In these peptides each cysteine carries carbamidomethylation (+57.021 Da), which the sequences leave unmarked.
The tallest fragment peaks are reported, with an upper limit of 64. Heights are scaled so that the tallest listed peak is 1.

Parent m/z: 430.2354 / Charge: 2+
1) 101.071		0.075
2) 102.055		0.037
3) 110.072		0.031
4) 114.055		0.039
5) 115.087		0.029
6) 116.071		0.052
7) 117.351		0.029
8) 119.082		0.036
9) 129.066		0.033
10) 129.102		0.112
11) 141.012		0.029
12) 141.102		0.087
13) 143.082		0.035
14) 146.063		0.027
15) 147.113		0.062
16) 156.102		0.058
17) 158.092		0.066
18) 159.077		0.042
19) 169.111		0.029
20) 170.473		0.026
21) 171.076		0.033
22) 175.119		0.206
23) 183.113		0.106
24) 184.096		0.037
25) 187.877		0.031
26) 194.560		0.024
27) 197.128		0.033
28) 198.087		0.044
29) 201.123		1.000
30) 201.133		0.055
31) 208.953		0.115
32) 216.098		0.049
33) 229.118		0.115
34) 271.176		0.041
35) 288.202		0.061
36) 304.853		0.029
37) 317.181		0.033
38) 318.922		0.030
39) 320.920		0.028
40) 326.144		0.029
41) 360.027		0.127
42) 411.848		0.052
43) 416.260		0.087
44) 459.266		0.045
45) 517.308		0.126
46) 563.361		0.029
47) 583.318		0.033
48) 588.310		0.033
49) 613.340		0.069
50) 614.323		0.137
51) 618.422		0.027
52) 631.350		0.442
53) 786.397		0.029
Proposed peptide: DLNTQIR, 98%
Modified residues: none
Molecular formula: C35H62N12O13
Theoretical neutral mass: 858.4559 Da
Mass error: +0.4 ppm
Explained intensity: 59%
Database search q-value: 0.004
From protein: Major antigen (Bma-lfi-1.2, A0A4E9EQ38)
Measured neutral mass: 858.456 Da
Order not shown by the fragments: D1-L2
Fragment annotation:
* 101.071 = Q immonium
* 158.092 = y(1)-NH3
* 175.119 = y(1)
* 198.087 = internal NT-H2O
* 201.123 = a(2)
* 216.098 = internal NT
* 229.118 = b(2)
* 271.176 = y(2)-NH3
* 288.202 = y(2)
* 416.260 = y(3)
* 517.308 = y(4)
* 613.340 = y(5)-H2O
* 614.323 = y(5)-NH3
* 631.350 = y(5)

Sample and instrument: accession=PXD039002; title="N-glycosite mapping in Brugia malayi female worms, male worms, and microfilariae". The sample was prepared from Brugia malayi. The sample was digested using trypsin. Acquired on Q Exactive.